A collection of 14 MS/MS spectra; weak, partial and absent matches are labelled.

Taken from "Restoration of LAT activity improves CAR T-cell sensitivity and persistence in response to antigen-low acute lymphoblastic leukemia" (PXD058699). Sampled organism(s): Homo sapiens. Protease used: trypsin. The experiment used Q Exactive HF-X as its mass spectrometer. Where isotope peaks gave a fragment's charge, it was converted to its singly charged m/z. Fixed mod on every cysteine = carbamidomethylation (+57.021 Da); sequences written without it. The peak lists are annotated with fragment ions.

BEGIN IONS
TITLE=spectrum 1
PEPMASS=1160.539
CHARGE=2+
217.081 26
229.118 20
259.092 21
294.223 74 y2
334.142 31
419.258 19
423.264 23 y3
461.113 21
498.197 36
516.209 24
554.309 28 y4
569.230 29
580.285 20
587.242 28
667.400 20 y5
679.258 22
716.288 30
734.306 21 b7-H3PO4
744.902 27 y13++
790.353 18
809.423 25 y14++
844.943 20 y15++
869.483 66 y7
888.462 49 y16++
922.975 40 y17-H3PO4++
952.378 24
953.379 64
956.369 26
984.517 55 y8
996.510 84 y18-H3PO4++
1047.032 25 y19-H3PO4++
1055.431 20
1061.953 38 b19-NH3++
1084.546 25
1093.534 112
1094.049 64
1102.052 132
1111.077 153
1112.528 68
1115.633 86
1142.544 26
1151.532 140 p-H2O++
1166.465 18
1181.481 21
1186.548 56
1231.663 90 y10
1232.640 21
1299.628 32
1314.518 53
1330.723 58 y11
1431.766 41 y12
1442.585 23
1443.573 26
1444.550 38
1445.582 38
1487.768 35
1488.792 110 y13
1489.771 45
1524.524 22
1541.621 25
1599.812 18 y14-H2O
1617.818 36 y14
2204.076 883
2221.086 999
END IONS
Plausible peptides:
1) ETFS[Phospho]SAEGTVDK[Label:2H(4)]DTTIMELR[Label:13C(6)] [0.90]
2) ETFSS[Phospho]AEGTVDK[Label:2H(4)]DTTIMELR[Label:13C(6)] [0.05]
The site of the modification is ambiguous.

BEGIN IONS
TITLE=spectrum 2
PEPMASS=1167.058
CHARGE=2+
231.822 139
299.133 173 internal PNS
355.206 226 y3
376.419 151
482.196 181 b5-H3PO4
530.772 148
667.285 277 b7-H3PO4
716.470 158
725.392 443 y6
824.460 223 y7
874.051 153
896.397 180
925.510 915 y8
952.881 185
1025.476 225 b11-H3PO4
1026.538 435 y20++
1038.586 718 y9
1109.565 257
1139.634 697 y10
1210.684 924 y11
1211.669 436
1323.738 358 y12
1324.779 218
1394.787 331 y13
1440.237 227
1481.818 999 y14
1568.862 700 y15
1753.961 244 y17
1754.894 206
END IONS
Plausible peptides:
1) NS[Phospho]PNSGQSSALATLTVEQLSSR[Label:13C(6)] [0.95]

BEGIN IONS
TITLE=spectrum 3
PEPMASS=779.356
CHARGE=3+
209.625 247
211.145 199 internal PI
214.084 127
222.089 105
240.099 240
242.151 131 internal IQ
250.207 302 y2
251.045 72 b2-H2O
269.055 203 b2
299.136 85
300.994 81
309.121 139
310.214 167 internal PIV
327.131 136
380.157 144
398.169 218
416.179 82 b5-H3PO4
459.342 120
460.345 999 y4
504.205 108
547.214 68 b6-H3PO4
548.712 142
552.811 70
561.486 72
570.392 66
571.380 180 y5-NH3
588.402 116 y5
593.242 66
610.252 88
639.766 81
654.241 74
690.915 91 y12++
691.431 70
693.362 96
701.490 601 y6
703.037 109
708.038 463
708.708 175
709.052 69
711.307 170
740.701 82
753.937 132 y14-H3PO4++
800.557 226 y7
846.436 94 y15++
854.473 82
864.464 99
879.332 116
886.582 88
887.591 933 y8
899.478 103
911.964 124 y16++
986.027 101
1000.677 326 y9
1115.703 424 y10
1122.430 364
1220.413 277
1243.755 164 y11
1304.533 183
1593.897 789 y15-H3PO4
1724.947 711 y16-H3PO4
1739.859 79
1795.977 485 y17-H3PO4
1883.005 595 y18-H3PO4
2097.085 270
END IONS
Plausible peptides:
1) S[Phospho]TSSAMSGS[Phospho]HQDLSVIQPIVK[Label:2H(4)] [0.45]
2) ST[Phospho]SSAMSGS[Phospho]HQDLSVIQPIVK[Label:2H(4)] [0.40]
The site of the modification is ambiguous.

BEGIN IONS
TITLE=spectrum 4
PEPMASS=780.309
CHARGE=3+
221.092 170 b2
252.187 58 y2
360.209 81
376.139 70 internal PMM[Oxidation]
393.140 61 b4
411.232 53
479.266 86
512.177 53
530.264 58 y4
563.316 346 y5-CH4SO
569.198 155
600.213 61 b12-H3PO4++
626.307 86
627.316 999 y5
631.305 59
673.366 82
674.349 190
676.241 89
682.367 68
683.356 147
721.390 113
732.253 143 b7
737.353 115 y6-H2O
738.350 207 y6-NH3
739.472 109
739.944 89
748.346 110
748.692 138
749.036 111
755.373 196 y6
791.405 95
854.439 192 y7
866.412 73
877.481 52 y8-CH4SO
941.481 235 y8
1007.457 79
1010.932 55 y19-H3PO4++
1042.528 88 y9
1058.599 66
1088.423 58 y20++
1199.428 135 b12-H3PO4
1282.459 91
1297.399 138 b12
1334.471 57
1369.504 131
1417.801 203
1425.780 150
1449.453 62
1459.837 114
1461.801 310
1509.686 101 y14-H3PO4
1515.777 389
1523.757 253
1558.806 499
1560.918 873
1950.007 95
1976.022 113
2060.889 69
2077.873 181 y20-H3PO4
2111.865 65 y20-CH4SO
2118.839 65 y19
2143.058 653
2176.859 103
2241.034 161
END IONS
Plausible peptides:
1) YGGDSDHPS[Phospho]DGETSVQPMM[Oxidation]TK[Label:2H(4)] [0.50]
2) YGGDSDHPS[Phospho]DGETSVQPM[Oxidation]MTK[Label:2H(4)] [0.45]
The site of the modification is ambiguous.

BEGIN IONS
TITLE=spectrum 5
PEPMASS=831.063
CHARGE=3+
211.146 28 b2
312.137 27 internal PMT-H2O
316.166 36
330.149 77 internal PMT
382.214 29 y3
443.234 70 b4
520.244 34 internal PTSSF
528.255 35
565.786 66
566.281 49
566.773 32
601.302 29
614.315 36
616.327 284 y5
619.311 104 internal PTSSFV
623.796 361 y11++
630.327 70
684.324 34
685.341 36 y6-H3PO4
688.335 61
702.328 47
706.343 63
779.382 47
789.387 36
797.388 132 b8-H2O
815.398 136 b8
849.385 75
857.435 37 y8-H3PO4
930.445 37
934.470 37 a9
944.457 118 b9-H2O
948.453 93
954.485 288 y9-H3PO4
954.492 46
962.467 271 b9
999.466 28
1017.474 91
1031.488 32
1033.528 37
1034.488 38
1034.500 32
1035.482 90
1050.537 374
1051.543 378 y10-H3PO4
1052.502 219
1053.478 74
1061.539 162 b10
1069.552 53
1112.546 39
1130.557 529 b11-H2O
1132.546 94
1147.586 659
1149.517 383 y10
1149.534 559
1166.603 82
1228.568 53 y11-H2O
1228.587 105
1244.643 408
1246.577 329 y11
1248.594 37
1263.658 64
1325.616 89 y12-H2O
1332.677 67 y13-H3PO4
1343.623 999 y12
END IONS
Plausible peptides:
1) IPMTPTSSFVSPPPPTAS[Phospho]PHSNR[Label:13C(6)] [0.90]
2) IPMTPTSSFVSPPPPT[Phospho]ASPHSNR[Label:13C(6)] [0.05]
The site of the modification is ambiguous.

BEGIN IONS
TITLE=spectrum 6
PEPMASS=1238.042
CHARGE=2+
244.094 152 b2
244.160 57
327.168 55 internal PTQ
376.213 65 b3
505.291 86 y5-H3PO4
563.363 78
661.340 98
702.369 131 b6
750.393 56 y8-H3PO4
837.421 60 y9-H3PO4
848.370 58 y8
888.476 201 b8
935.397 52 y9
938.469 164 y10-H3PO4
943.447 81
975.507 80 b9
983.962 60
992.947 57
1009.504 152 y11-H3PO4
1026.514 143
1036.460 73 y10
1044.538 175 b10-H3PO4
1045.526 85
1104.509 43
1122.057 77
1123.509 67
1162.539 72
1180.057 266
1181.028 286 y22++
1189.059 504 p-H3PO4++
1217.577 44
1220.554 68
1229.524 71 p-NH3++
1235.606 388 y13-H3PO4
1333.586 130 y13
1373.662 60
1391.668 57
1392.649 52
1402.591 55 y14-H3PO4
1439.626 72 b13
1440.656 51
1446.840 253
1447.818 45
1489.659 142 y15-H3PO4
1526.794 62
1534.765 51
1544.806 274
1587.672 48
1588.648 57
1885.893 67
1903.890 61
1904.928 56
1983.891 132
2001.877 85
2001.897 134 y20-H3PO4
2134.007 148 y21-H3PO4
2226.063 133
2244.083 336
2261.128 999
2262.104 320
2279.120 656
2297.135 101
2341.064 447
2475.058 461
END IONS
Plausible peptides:
1) NEK[Label:2H(4)]PTQSVSS[Phospho]PEATSGSTGS[Phospho]VEK[Label:2H(4)] [0.80]
2) NEK[Label:2H(4)]PTQSVSS[Phospho]PEATSGST[Phospho]GSVEK[Label:2H(4)] [0.10]
3) NEK[Label:2H(4)]PTQSVSS[Phospho]PEATSGS[Phospho]TGSVEK[Label:2H(4)] [0.05]
The site of the modification is ambiguous.

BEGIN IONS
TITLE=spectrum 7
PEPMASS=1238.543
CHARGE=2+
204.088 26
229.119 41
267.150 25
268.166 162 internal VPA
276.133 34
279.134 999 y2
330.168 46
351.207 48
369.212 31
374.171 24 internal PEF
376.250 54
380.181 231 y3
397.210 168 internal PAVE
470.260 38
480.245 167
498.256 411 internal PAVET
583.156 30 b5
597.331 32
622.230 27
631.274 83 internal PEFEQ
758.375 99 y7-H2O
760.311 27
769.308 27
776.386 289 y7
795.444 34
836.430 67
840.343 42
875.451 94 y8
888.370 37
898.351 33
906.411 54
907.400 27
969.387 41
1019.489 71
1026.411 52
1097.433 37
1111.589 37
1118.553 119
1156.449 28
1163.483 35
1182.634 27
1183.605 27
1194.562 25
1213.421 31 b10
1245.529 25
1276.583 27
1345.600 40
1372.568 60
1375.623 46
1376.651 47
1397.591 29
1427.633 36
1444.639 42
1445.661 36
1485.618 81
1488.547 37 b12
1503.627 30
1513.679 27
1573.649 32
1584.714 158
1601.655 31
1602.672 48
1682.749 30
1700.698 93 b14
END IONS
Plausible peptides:
1) ASS[Phospho]PCPEFEQFQIVPAVETPY [0.70]
2) AS[Phospho]SPCPEFEQFQIVPAVETPY [0.15]
The site of the modification is ambiguous.

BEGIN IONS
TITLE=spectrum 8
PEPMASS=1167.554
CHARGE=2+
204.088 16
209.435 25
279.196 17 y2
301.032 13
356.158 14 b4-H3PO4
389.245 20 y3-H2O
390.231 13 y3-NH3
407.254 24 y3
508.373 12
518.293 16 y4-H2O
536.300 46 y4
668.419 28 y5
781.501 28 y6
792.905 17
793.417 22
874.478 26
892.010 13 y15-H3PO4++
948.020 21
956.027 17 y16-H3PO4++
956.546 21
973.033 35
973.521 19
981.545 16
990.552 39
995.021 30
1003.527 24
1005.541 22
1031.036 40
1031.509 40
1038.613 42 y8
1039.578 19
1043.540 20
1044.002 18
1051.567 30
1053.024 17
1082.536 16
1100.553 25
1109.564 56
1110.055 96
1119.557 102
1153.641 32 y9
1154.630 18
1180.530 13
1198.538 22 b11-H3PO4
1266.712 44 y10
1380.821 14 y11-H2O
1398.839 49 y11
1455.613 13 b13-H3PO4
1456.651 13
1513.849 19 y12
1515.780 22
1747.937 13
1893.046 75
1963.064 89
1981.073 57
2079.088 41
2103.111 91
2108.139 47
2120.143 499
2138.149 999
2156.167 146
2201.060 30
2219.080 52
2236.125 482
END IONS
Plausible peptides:
1) S[Phospho]ASQS[Phospho]SLDK[Label:2H(4)]LDQELK[Label:2H(4)]EQQK[Label:2H(4)] [0.40]
2) S[Phospho]ASQSS[Phospho]LDK[Label:2H(4)]LDQELK[Label:2H(4)]EQQK[Label:2H(4)] [0.30]
3) SAS[Phospho]QS[Phospho]SLDK[Label:2H(4)]LDQELK[Label:2H(4)]EQQK[Label:2H(4)] [0.10]
4) SAS[Phospho]QSS[Phospho]LDK[Label:2H(4)]LDQELK[Label:2H(4)]EQQK[Label:2H(4)] [0.10]
The site of the modification is ambiguous.

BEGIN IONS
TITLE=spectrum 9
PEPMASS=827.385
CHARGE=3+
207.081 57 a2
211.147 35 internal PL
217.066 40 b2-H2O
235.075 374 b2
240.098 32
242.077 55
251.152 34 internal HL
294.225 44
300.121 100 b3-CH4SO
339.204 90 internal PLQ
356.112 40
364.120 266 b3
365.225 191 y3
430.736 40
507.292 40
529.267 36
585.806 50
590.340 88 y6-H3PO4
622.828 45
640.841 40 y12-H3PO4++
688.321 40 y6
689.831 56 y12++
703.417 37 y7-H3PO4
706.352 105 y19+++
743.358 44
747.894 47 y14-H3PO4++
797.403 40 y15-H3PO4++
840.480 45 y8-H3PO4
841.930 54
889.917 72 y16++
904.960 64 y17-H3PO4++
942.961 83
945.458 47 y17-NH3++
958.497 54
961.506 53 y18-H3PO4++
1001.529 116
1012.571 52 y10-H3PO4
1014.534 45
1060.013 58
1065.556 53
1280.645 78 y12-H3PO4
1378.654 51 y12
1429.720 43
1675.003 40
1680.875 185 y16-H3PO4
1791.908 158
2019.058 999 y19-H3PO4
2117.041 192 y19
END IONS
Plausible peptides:
1) M[Oxidation]SEPLQSVVDHMATHLGVS[Phospho]PSR[Label:13C(6)] [0.99]

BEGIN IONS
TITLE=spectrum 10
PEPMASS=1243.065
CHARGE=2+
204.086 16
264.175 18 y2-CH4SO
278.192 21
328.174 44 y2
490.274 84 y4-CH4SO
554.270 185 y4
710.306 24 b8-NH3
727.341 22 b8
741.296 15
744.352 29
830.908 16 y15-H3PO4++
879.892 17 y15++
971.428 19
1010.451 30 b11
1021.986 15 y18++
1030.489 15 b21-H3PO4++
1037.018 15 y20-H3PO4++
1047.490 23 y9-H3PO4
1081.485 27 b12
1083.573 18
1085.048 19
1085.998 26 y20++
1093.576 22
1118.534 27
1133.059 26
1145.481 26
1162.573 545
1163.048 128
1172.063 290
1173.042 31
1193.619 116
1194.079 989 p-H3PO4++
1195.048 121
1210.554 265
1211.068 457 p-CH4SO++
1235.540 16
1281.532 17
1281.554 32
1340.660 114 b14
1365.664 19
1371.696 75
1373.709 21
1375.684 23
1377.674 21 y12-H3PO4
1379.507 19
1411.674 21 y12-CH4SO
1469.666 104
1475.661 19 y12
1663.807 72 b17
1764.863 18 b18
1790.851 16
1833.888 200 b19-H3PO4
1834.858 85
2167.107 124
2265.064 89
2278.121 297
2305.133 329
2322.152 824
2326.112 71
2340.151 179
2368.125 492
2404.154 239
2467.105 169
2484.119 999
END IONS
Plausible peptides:
1) ANEAGGQVGPEAPR[Label:13C(6)]PPETS[Phospho]PEM[Oxidation]R[Label:13C(6)] [0.90]

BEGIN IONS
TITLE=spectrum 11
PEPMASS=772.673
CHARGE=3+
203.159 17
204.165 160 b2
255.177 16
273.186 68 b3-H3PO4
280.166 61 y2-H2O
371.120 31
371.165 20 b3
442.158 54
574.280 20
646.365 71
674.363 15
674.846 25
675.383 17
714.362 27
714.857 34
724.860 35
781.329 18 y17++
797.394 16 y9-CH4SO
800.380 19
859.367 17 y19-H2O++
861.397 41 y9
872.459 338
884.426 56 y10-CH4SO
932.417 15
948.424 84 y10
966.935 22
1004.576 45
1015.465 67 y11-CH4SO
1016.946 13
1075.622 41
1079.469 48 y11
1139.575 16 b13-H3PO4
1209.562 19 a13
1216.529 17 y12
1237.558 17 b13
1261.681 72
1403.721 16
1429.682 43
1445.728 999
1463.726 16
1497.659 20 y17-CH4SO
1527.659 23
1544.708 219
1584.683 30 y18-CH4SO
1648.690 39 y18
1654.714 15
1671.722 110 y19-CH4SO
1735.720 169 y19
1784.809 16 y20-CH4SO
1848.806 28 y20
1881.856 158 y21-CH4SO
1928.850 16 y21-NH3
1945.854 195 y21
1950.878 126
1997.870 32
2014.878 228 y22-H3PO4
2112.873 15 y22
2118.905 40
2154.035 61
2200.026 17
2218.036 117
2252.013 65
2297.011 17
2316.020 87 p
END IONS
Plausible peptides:
1) AK[Label:2H(4)]S[Phospho]PISSGSGGSHMSGTSSSSGM[Oxidation]K[Label:2H(4)] [0.90]

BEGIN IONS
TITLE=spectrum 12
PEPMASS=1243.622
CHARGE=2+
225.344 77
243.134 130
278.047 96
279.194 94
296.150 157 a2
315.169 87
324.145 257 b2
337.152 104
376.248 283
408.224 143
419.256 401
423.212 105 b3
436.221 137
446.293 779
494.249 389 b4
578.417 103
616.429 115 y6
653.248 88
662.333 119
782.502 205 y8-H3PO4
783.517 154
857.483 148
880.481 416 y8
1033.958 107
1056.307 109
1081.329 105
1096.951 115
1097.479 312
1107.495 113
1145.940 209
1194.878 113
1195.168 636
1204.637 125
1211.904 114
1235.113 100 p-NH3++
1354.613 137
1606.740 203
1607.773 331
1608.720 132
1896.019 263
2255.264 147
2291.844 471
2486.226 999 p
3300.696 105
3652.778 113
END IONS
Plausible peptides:
1) HWVAPGGPYSAETPGVPS[Phospho]PIAALK[Label:2H(4)] [0.60]

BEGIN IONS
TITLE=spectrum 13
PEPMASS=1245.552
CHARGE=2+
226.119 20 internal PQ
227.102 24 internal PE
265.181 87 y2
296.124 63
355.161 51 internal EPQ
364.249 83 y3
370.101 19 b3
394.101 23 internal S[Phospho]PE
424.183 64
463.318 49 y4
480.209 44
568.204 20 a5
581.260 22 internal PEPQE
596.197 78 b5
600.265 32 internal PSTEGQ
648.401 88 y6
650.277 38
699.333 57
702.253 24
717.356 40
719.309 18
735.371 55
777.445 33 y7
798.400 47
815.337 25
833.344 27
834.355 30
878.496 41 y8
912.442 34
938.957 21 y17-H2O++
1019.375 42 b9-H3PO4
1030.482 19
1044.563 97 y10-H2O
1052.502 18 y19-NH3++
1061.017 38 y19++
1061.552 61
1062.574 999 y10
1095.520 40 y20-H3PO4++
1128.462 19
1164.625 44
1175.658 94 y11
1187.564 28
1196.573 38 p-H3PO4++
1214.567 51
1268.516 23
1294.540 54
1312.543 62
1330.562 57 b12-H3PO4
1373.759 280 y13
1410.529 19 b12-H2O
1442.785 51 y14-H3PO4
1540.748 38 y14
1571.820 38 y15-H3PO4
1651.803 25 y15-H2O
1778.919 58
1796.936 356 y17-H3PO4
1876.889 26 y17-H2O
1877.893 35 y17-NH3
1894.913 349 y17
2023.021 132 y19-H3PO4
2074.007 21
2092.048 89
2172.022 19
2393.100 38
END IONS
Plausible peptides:
1) TTS[Phospho]PEPQES[Phospho]PTLPSTEGQVVNK[Label:2H(4)] [0.90]
2) T[Phospho]TSPEPQES[Phospho]PTLPSTEGQVVNK[Label:2H(4)] [0.05]
The site of the modification is ambiguous.

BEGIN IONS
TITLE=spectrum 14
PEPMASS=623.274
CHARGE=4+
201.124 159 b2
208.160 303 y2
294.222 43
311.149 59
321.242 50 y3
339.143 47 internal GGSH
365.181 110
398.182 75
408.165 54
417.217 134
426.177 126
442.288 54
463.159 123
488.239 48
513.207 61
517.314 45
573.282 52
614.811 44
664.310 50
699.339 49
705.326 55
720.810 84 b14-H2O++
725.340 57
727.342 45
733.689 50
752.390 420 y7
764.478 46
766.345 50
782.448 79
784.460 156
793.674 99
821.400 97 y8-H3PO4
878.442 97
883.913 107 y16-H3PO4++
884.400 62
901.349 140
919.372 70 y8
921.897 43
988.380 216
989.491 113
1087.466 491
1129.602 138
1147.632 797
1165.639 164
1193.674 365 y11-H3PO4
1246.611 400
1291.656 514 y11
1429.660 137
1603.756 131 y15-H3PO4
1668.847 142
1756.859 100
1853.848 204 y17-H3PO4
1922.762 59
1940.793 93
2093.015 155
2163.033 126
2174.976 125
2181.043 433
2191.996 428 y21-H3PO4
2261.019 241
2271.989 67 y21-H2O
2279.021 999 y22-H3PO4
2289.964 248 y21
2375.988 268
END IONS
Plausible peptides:
1) LSGGSHSYGGES[Phospho]PR[Label:13C(6)]LS[Phospho]PCSSIGK[Label:2H(4)] [0.70]